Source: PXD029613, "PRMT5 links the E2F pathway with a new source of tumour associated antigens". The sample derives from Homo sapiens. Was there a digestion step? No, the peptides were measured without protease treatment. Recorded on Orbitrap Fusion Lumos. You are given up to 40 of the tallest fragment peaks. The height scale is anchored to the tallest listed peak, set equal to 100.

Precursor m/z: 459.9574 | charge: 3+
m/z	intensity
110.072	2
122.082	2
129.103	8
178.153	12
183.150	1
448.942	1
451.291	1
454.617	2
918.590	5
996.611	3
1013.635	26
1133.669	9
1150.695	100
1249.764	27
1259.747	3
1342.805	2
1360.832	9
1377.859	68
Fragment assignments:
- 110.072: imm H
- 996.611: y10-NH3
- 1013.635: y10
- 1133.669: y11-NH3
- 1150.695: y11
- 1249.764: y12
- 1377.859: precursor
Candidates:
#1 KVHGSLARAGKVR-(-0.98): 90%
Modified residues: amidation on the C-terminus | Molecular formula: C59H108N24O14 | Error: +1.9 ppm | Explained intensity: 84% | Bonds covered: 3 of 12 | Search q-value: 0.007 | Residues the ladder does not order: G4-R13